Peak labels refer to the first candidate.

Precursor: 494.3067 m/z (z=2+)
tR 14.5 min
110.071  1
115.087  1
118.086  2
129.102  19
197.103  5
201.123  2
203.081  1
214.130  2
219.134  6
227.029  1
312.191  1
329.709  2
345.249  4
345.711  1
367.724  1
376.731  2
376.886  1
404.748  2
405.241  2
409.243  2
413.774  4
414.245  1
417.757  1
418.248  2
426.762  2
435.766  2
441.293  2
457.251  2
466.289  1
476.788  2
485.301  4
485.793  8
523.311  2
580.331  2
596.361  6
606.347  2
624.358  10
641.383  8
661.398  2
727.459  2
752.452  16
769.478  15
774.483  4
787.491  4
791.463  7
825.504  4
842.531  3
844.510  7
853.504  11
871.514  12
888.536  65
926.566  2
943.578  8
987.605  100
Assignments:
precursor: 987.605
b7-NH3: 752.452
b7: 769.478
b8-NH3: 853.504
b6-NH3: 624.358
precursor-NH3^2+: 485.793
b6: 641.383
y2: 219.134
b2-NH3: 197.103
y7: 774.483
precursor-H2O^2+: 485.301
b8-H2O^2+: 426.762
y1: 118.086
b2: 214.130
y2-H2O: 201.123
b5-NH3: 523.311
b8^2+: 435.766
b7-NH3^2+: 376.731
y6: 661.398
b6-H2O^2+: 312.191
b4-NH3: 466.289
Candidate sequences:
#1 GRLRGTKTV: high
Modified residues: none
Chemical formula: C41H78N16O12
Monoisotopic mass: 986.5985 Da
Intensity explained: 53%
From protein: Large ribosomal subunit protein uL2 (RPL8, P62917)
Observed mass: 986.599 Da
Order not fixed by the main ion series: G1-R2, R4-T6

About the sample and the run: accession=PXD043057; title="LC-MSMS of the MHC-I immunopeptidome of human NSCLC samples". organism=Homo sapiens. The samples were not digested with a protease. Tandem mass spectra were obtained on orbitrap.